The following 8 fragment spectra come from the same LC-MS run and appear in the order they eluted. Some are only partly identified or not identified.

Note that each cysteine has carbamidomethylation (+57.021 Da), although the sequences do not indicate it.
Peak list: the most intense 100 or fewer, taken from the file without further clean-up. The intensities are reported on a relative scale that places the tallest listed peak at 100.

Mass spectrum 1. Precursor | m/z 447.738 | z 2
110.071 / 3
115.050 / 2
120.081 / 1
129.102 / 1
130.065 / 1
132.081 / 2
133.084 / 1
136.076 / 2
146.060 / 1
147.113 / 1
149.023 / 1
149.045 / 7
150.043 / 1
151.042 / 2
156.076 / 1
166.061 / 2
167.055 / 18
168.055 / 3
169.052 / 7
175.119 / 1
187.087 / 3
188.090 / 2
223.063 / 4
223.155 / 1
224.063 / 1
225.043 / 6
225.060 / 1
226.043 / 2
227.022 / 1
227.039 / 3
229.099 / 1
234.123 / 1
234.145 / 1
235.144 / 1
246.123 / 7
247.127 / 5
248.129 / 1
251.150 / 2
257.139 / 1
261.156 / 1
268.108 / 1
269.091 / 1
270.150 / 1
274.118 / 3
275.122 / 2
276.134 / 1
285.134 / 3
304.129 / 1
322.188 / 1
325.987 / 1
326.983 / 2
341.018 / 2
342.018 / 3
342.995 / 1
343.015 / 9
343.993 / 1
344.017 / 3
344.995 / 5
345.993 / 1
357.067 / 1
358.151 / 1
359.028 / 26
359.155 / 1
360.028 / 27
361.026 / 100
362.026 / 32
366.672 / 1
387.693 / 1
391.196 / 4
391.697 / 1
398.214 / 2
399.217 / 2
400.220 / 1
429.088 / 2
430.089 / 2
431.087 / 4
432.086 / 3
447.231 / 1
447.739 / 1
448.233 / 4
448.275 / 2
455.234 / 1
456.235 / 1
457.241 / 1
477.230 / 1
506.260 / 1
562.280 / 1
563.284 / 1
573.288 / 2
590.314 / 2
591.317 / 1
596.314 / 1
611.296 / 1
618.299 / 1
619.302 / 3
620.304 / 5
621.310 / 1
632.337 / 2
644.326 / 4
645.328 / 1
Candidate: LHANHFR - tentative
Measured neutral mass: 893.461 Da
Peaks accounted for: y1 +R = 175.12, y5 = 644.33, y6^2+ +H = 391.20, b2 +LH = 251.15, b3 +A = 322.19, b5 +NH = 573.29, a2 = 223.16, precursor^2+ = 447.74, imm. H = 110.07, imm. F = 120.08, y6^2+ iso1 = 391.70, y5 iso1 = 645.33

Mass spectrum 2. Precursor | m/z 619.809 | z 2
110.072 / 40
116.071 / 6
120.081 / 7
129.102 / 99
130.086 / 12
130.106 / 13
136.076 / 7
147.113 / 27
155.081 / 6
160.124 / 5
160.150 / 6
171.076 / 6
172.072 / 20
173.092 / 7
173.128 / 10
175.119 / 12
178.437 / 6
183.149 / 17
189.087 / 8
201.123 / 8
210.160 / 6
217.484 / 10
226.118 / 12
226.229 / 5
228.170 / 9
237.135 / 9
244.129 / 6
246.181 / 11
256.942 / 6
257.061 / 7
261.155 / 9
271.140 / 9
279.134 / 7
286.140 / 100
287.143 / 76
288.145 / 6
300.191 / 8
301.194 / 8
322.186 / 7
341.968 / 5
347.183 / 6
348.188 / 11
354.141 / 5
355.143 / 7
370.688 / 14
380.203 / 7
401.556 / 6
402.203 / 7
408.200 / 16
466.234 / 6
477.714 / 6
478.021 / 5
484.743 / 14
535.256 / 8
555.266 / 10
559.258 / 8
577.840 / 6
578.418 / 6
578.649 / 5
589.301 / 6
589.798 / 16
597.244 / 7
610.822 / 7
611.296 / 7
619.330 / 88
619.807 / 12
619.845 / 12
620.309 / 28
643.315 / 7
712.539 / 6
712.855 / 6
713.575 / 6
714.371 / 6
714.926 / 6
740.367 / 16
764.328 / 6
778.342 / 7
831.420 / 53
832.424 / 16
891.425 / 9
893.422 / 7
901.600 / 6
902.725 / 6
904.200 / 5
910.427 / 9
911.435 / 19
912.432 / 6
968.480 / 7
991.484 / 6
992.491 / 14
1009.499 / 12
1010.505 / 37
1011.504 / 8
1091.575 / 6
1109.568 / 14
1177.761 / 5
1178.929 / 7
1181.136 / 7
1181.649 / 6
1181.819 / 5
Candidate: [+43.0058]-QVHPDTGISNK - good
Chemical formula: C51H83N17O19
Measured neutral mass: 1237.603 Da
Peaks accounted for: y1 +K = 147.11, y2 +N = 261.16, y3 +S = 348.19, y8 = 831.42, y9 +H = 968.48, y9^2+ = 484.74, b1 +[+43.0058]-Q = 172.07, b2 +V = 271.14, b3 +H = 408.20, b7 = 778.34, b8 +I = 891.43, y1-H2O = 129.10, y1-NH3 = 130.09, y2-NH3 = 244.13, a3 = 380.20, precursor-NH3^2+ = 611.30, precursor^2+ = 619.81, imm. H = 110.07, y1-H2O iso1 = 130.11, y8 iso1 = 832.42

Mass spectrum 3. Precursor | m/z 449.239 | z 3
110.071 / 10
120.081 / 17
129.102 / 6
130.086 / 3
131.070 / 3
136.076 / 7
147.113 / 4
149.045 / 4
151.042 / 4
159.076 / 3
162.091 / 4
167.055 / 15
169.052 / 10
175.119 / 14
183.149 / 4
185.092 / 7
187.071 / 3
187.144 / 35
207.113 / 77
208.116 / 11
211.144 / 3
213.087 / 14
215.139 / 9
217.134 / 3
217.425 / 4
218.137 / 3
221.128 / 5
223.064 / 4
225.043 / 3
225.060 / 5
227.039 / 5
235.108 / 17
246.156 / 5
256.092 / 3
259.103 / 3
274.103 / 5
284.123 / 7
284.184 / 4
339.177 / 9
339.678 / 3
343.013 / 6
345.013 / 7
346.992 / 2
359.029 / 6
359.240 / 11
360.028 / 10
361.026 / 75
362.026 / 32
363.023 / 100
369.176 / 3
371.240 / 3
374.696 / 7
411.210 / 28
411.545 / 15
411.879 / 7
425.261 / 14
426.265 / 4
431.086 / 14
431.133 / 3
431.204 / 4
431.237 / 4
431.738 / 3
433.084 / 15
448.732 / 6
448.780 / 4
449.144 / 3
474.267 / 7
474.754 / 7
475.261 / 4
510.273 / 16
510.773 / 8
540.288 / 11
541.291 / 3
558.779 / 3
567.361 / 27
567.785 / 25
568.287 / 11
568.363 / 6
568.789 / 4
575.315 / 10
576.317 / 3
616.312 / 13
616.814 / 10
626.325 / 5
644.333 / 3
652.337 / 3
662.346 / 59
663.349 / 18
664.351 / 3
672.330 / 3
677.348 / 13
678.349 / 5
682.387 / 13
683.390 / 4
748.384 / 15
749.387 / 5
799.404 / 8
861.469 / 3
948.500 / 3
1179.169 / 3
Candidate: LPDASLAHDHLR via the M+1 peak - firm
Chemical formula: C58H93N19O18
Measured neutral mass: 1344.695 Da (M+1 peak)
Peaks accounted for: y1 +R = 175.12, y3 +HL = 425.26, y4 +D = 540.29, y5 +H = 677.35, y5^2+ = 339.18, y6 +A = 748.38, y6^2+ = 374.70, y7 +L = 861.47, y7^2+ = 431.24, y8 +S = 948.50, y8^2+ = 474.75, y9^2+ +A = 510.27, y10^2+ +D = 567.79, y11^2+ +P = 616.31, y11^3+ = 411.21, b2 +LP = 211.14, y10-H2O^2+ = 558.78, a2 = 183.15, imm. H = 110.07, y5^2+ iso1 = 339.68, y11^3+ iso1 = 411.55, y11^3+ iso2 = 411.88, y3 iso1 = 426.27, y7^2+ iso1 = 431.74, y9^2+ iso1 = 510.77, y4 iso1 = 541.29, y10^2+ iso1 = 568.29, y10^2+ iso2 = 568.79, y11^2+ iso1 = 616.81, y5 iso1 = 678.35, y6 iso1 = 749.39

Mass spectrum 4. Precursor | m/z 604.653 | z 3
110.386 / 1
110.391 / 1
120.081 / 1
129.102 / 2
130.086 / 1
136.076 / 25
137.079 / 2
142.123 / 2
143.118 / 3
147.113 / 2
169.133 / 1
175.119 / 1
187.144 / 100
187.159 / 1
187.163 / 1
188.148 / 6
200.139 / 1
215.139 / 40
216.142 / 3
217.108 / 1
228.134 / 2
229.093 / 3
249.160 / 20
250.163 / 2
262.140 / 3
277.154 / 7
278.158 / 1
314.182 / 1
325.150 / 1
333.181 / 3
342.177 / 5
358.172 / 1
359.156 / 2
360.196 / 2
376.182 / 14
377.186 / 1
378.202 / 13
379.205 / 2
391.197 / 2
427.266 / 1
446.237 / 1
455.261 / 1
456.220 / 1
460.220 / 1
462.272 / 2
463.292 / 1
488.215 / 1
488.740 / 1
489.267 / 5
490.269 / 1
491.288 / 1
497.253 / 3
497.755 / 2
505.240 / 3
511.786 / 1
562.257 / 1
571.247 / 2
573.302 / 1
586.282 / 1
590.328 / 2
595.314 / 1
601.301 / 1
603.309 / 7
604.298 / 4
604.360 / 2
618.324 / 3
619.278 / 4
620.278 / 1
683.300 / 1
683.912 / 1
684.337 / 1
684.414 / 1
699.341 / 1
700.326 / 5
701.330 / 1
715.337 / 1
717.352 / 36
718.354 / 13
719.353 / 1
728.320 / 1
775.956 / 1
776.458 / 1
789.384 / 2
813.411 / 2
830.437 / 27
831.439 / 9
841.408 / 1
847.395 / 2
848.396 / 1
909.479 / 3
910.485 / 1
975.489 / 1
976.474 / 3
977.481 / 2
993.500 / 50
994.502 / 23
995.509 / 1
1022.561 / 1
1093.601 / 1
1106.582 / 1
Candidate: SRPLPVDSGLAVGSDGQR via the M+1 peak - tentative
Measured neutral mass: 1810.937 Da (M+1 peak)
Peaks accounted for: y1 +R = 175.12, y3 +GQ = 360.20, y5 +SD = 562.26, y6 +G = 619.28, y8 +AV = 789.38, b9 = 909.48, b10 +L = 1022.56, b10^2+ = 511.79, b11 +A = 1093.60, y7-H2O = 700.33, b9-H2O^2+ = 446.24, y6 iso1 = 620.28, y7-H2O iso1 = 701.33, b9 iso1 = 910.49

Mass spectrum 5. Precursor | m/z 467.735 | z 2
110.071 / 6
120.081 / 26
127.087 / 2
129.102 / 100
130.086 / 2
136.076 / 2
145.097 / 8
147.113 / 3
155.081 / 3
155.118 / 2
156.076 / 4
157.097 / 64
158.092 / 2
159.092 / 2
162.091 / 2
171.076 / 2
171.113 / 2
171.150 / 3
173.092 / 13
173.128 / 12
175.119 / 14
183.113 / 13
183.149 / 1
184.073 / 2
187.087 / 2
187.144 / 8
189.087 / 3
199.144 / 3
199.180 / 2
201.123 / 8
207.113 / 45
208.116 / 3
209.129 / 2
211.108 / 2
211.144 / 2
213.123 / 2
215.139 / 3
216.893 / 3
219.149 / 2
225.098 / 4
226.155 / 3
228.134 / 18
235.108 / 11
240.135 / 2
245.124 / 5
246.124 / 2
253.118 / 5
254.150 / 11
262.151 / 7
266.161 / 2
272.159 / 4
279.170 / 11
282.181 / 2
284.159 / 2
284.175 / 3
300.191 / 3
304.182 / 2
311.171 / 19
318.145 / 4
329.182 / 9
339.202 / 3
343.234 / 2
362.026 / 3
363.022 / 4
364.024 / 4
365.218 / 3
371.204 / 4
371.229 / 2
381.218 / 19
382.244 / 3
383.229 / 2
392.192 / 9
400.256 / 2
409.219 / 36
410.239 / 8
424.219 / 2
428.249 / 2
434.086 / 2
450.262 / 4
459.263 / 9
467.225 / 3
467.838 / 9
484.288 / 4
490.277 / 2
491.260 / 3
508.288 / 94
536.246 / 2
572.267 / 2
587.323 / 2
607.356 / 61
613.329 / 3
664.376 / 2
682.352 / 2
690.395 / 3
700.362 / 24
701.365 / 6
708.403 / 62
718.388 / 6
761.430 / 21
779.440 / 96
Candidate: SFSELSHK - good
Chemical formula: C41H63N11O14
Measured neutral mass: 933.455 Da
Peaks accounted for: y1 +K = 147.11, y2 +H = 284.18, y3 +S = 371.20, y4 +L = 484.29, y5 +E = 613.33, y6 +S = 700.36, y7^2+ +F = 424.22, b2 +SF = 235.11, y1-H2O = 129.10, y1-NH3 = 130.09, y2-H2O = 266.16, y6-H2O = 682.35, a2 = 207.11, imm. H = 110.07, imm. F = 120.08, a2 iso1 = 208.12, y6 iso1 = 701.37

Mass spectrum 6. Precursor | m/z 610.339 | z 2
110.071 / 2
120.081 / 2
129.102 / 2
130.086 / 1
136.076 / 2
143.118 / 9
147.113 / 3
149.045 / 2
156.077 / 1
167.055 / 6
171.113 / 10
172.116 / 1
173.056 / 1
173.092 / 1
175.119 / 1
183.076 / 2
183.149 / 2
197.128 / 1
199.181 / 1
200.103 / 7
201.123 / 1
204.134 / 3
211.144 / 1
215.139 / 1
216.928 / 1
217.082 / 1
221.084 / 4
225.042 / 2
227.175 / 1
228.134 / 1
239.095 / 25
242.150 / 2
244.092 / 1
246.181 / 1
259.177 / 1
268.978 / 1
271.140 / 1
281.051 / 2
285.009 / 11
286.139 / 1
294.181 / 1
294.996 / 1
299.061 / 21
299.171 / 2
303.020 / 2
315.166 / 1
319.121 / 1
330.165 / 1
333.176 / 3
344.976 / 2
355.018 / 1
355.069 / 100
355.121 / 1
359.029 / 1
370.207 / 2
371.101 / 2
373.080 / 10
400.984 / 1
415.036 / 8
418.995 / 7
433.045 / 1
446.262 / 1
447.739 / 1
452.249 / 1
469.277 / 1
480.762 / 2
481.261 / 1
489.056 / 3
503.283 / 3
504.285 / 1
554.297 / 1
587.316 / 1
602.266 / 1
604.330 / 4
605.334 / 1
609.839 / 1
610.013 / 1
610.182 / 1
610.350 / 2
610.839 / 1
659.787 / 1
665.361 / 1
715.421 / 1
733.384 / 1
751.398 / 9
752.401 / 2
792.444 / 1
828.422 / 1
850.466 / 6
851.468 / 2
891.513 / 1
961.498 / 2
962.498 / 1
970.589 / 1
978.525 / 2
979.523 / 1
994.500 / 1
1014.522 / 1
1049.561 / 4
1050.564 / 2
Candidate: AVAQVFTGIEGK - firm
Chemical formula: C55H90N14O17
Measured neutral mass: 1218.663 Da
Peaks accounted for: y1 +K = 147.11, y2 +G = 204.13, y3 +E = 333.18, y4 +I = 446.26, y5 +G = 503.28, y6 +T = 604.33, y7 +F = 751.40, y8 +V = 850.47, y9 +Q = 978.53, y10 +A = 1049.56, b2 +AV = 171.11, b3 +A = 242.15, b4 +Q = 370.21, b5 +V = 469.28, y1-H2O = 129.10, y1-NH3 = 130.09, y3-H2O = 315.17, y7-H2O = 733.38, y9-NH3 = 961.50, y9-H2O^2+ = 480.76, b5-NH3 = 452.25, a2 = 143.12, int. VAQ = 299.17, imm. F = 120.08, b2 iso1 = 172.12, y9-H2O^2+ iso1 = 481.26, y5 iso1 = 504.29, y6 iso1 = 605.33, y7 iso1 = 752.40, y8 iso1 = 851.47, y9-NH3 iso1 = 962.50, y9 iso1 = 979.52, y10 iso1 = 1050.56

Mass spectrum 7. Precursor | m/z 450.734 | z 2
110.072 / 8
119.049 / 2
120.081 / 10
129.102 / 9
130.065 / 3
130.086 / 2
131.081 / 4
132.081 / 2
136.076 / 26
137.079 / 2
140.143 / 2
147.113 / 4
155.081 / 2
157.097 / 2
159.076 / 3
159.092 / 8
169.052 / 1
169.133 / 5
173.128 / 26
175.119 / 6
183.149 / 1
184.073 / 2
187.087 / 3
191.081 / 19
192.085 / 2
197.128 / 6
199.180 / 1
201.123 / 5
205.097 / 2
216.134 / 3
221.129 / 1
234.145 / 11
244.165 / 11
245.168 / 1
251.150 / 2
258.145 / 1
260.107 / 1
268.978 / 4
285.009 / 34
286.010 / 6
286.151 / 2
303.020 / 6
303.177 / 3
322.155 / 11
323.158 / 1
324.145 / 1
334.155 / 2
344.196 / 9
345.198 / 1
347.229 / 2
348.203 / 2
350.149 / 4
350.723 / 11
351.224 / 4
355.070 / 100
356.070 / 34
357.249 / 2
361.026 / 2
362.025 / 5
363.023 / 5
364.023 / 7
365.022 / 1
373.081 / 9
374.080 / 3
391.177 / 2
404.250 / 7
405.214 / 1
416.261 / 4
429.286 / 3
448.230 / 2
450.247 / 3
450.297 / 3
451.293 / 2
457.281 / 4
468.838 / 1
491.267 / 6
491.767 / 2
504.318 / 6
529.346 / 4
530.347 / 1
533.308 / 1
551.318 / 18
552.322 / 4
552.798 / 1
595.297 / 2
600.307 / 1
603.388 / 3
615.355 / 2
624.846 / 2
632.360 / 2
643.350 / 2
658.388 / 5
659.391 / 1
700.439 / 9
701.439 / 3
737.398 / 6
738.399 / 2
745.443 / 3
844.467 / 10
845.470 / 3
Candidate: YWFGISK - good
Chemical formula: C46H61N9O10
Measured neutral mass: 899.453 Da
Peaks accounted for: y1 +K = 147.11, y2 +S = 234.15, y3 +I = 347.23, y4 +G = 404.25, y5 +F = 551.32, y6 +W = 737.40, b2 +YW = 350.15, y1-H2O = 129.10, y1-NH3 = 130.09, y2-H2O = 216.13, y5-H2O = 533.31, a2 = 322.16, int. GIS = 258.15, int. WFG = 391.18, int. FGIS = 405.21, imm. F = 120.08, imm. Y = 136.08, imm. W = 159.09, imm. Y iso1 = 137.08, a2 iso1 = 323.16, y5 iso1 = 552.32, y6 iso1 = 738.40

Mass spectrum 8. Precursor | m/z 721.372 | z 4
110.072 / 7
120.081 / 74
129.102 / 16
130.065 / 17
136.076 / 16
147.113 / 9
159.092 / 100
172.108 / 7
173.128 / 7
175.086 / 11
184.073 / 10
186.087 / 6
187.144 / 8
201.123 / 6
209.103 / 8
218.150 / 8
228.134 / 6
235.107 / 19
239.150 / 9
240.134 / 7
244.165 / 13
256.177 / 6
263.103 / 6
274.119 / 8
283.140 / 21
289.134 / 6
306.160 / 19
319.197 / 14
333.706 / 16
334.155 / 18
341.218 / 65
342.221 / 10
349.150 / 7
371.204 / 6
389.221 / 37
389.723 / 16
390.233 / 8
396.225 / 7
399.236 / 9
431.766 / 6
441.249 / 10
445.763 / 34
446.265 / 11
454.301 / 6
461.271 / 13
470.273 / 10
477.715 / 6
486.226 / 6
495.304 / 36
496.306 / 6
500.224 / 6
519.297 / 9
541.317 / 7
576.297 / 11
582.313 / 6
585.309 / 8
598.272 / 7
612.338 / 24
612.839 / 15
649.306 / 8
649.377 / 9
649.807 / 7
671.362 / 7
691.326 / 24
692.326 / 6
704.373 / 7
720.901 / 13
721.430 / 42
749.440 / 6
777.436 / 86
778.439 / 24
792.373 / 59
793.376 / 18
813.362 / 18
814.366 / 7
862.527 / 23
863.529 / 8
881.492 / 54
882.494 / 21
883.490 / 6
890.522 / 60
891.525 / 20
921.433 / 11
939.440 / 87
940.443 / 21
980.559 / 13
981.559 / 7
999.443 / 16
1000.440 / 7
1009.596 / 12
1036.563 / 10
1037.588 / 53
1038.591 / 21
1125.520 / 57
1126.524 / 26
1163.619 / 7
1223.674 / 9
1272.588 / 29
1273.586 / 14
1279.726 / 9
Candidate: AHQNFTNWLNAYAAGK[+114.0429]VPACVLPPK via the M+1 peak - firm
Chemical formula: C131H197N37O35S
Measured neutral mass: 2881.459 Da (M+1 peak)
Peaks accounted for: y1 +K = 147.11, y2 +P = 244.17, y3 +P = 341.22, y4 +L = 454.30, y8 = 881.49, y8^2+ = 441.25, y9 +V = 980.56, y11 +GK[+114.0429] = 1279.73, b2 +AH = 209.10, b5 +QNF = 598.27, b7 +TN = 813.36, b8 +W = 999.44, b8^2+ = 500.22, b11^2+ +LNA = 649.31, y1-H2O = 129.10, int. NAY = 349.15, int. AGK[+114.0429] = 371.20, int. GK[+114.0429]V = 399.24, int. AGK[+114.0429]V = 470.27, imm. H = 110.07, imm. F = 120.08, imm. Y = 136.08, imm. W = 159.09, y3 iso1 = 342.22, b11^2+ iso1 = 649.81, b7 iso1 = 814.37, y8 iso1 = 882.49, y8 iso2 = 883.49, y9 iso1 = 981.56, b8 iso1 = 1000.44

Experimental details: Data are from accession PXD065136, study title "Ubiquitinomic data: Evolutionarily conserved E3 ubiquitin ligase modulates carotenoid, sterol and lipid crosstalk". The sample material stems from Phaffia rhodozyma. The study asks how the E3 ubiquitin ligase PTR1 regulates carotenoid, sterol and lipid metabolism in the astaxanthin-producing yeast Xanthophyllomyces dendrorhous. Ubiquitinated peptides from wild-type strain CBS 6938 cells were compared with those from a PTR1-disrupted mutant. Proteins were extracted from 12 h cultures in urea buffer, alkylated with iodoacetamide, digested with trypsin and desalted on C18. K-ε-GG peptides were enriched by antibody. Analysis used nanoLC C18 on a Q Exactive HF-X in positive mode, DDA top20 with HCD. Sample details: strain: CBS 6938; genotype: wild type; material: cells; time: 12 h culture; extract: K-ε-GG ubiquitin remnant peptide enrichment. Protein digestion was performed with trypsin. How were the spectra acquired? On Q Exactive HF-X, using HCD.